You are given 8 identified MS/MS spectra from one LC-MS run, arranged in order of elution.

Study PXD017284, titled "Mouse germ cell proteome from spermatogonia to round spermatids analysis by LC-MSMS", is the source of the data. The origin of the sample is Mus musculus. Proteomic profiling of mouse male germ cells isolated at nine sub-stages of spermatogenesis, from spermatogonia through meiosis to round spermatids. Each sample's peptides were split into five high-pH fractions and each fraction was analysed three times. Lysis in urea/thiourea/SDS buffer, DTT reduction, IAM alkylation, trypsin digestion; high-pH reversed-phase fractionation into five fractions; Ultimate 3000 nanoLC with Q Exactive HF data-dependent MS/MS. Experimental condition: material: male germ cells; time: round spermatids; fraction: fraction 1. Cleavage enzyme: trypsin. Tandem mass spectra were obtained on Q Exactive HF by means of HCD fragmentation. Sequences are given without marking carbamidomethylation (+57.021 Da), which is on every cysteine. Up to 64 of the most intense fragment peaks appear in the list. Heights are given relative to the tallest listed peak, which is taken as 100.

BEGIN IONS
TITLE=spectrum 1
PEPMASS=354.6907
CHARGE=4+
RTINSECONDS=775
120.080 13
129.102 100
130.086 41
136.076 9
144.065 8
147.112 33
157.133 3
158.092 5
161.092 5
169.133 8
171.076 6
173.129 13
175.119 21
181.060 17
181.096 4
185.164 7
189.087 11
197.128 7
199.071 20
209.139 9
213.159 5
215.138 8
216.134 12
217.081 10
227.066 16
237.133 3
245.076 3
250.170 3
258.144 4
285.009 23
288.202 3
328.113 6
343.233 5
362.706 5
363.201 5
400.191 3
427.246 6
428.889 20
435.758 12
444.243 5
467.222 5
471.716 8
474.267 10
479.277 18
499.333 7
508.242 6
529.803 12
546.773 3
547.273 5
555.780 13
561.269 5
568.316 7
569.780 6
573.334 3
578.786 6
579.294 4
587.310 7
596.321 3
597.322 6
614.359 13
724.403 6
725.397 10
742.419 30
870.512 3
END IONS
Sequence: IEDTSKQDRPVK
Chance of being right: 0.99
PTMs: none
Matched intensity: 47%
Fragment matches: y1-18 129.10, y1-17 130.09, y1 147.11, a2 215.14, y4^2 250.17, y3 343.23, y6-18^2 362.71, y6-17^2 363.20, int(QDR) 400.19, y7-17^2 427.25, y7^2 435.76, y8^2 479.28, y4 499.33, y9^2 529.80, y10^2 587.31, y5 614.36, y6-18 724.40, y6-17 725.40, y6 742.42, y7 870.51

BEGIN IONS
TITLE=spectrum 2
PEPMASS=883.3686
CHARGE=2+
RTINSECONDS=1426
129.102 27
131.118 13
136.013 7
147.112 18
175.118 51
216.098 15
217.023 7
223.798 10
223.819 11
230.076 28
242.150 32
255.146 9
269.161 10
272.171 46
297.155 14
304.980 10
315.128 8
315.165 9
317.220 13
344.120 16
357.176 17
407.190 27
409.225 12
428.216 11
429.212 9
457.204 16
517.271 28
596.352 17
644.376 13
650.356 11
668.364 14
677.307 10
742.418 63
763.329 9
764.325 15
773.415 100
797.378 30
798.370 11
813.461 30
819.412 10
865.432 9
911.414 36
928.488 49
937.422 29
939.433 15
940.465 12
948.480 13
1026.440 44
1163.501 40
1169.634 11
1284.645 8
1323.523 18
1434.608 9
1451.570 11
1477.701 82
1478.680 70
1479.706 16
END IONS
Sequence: GGTVQCHDFSCPTGSR
Chance of being right: 0.99
PTMs: only the fixed ones
Matched intensity: 23%
Fragment matches: y1 175.12, b3 216.10, b4-18 297.16, b4 315.17, y5 517.27, y6 677.31, y7 764.33, y8 911.41, y9 1026.44, y10 1163.50, y11 1323.52, y12 1451.57

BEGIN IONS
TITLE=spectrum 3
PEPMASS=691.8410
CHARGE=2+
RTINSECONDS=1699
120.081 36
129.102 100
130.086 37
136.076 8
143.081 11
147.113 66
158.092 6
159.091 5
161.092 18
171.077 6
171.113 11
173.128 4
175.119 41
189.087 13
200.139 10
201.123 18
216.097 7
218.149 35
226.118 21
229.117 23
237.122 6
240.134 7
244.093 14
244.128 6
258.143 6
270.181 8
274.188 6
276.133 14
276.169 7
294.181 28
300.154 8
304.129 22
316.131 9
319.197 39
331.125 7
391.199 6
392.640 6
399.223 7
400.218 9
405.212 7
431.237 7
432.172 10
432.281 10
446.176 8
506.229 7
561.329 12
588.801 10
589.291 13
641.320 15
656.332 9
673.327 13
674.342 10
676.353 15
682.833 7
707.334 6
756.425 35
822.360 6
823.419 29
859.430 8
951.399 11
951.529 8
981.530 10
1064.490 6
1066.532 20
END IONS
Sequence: TSQDKFDEITAK
Chance of being right: 0.99
PTMs: none
Matched intensity: 61%
Fragment matches: immonium F 120.08, y1-18 129.10, y1-17 130.09, y1 147.11, a2 161.09, b2-18 171.08, b2 189.09, y2-18 200.14, y2-17 201.12, int(SQ) 216.10, y2 218.15, int(QD) 244.09, int(DK) 244.13, int(KF) 276.17, y3 319.20, int(SQD) 331.13, int(DKF) 391.20, b4 432.17, y4 432.28, y5 561.33, y10-18^2 588.80, y10-17^2 589.29, y11^2 641.32, y6 676.35, p-18^2 682.83, b6 707.33, b7 822.36, y7 823.42, b8 951.40, b9 1064.49, y9 1066.53

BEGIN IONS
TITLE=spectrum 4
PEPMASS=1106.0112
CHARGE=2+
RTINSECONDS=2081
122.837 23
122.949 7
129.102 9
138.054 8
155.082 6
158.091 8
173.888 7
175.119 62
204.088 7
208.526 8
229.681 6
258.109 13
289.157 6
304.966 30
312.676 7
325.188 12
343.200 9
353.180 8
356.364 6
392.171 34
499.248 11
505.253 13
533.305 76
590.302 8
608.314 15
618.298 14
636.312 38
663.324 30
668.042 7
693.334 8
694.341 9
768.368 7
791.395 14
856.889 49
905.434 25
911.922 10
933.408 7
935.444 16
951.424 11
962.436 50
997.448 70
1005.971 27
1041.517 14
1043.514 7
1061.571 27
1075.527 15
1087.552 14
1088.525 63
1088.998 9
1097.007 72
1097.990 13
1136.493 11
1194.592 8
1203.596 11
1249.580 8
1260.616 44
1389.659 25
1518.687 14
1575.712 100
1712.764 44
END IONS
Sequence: EAGLQHGEEGQLGNQSALGCR
Chance of being right: 0.99
PTMs: only the fixed ones
Matched intensity: 67%
Fragment matches: y1-17 158.09, y1 175.12, b3 258.11, b4-18 353.18, y3 392.17, b5 499.25, y4 505.25, a6 608.31, b6-18 618.30, b6 636.31, y6 663.32, b7 693.33, y7 791.40, y16^2 856.89, y8 905.43, y17-18^2 911.92, b9-18 933.41, b9 951.42, y9 962.44, y19-17^2 997.45, y19^2 1005.97, y10 1075.53, p-18^2 1097.01, b11 1136.49, y11 1203.60, b12 1249.58, y12 1260.62, y13 1389.66, y14 1518.69, y15 1575.71, y16 1712.76

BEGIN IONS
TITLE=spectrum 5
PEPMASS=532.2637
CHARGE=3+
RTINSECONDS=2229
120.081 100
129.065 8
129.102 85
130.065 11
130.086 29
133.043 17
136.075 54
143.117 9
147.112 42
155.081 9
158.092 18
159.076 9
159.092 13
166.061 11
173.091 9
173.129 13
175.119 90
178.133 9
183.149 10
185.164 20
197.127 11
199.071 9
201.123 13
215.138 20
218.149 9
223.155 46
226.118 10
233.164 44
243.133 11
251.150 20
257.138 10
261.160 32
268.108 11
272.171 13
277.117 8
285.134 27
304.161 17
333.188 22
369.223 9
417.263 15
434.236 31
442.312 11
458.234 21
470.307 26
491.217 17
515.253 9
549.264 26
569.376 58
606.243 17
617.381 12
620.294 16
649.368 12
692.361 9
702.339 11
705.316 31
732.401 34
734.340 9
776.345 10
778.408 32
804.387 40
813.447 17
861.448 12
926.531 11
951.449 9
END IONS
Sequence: RITVFDENADTASR
Chance of being right: 0.99
PTMs: none
Matched intensity: 30%
Fragment matches: immonium F 120.08, y1-17 158.09, y1 175.12, y3 333.19, y4 434.24, a4 442.31, b4 470.31, b9-17^2 515.25, y5 549.26, b5 617.38, y6 620.29, b6 732.40, y7 734.34, b7 861.45

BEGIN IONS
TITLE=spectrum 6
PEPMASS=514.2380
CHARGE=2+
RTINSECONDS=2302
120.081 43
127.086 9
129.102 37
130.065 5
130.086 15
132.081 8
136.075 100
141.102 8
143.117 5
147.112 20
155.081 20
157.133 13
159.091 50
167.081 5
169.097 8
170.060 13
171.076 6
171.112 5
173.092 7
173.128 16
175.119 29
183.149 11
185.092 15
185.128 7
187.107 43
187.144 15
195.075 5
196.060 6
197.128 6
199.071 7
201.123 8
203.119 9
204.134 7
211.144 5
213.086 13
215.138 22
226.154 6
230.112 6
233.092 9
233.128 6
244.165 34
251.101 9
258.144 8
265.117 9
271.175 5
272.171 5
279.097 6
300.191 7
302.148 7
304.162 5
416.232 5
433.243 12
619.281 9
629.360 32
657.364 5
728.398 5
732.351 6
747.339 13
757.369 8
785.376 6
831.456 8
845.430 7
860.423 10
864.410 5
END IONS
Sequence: YDYDNLPK
Chance of being right: 0.98
PTMs: none
Matched intensity: 28%
Fragment matches: y1-18 129.10, y1-17 130.09, immonium Y 136.08, y1 147.11, y2-18 226.15, y2 244.17, a2 251.10, b2 279.10, y6-17 732.35, y7 864.41

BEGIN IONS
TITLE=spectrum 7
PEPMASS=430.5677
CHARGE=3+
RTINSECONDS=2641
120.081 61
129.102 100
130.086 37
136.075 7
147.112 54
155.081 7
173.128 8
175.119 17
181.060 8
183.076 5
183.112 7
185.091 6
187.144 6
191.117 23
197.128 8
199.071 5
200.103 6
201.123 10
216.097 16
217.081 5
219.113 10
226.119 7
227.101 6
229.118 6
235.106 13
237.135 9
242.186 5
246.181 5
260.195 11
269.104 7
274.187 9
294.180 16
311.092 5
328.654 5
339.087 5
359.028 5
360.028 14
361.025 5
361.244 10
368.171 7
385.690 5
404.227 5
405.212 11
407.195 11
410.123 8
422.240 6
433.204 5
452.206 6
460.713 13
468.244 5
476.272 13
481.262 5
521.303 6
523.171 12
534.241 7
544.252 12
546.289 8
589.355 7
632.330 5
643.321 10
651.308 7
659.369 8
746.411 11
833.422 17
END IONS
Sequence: SQLKDELDTLK
Chance of being right: 0.99
PTMs: none
Matched intensity: 37%
Fragment matches: y1-18 129.10, y1-17 130.09, y1 147.11, b2-17 199.07, b2 216.10, y2-18 242.19, y2 260.20, y3 361.24, y4 476.27, y8^2 481.26, y5 589.36, y7 833.42

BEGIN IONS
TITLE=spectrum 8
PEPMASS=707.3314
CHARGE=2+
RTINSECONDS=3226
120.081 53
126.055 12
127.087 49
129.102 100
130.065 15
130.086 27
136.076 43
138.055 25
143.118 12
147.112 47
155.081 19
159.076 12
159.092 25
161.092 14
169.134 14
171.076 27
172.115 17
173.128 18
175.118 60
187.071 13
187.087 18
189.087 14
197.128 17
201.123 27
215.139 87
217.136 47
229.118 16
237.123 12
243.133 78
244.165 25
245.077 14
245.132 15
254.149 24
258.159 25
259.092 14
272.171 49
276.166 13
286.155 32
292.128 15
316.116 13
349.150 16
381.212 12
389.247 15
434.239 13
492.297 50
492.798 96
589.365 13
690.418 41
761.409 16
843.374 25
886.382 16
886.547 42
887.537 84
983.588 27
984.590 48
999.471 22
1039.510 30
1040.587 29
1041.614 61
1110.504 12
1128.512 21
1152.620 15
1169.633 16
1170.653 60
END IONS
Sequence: VWELSDIDHDGK
Chance of being right: 0.90
PTMs: none
Matched intensity: 17%
Fragment matches: y1-18 129.10, y1-17 130.09, y1 147.11, immonium W 159.09, a2 258.16, b2 286.16, y8 886.38, y9 999.47, y10-18 1110.50, y10 1128.51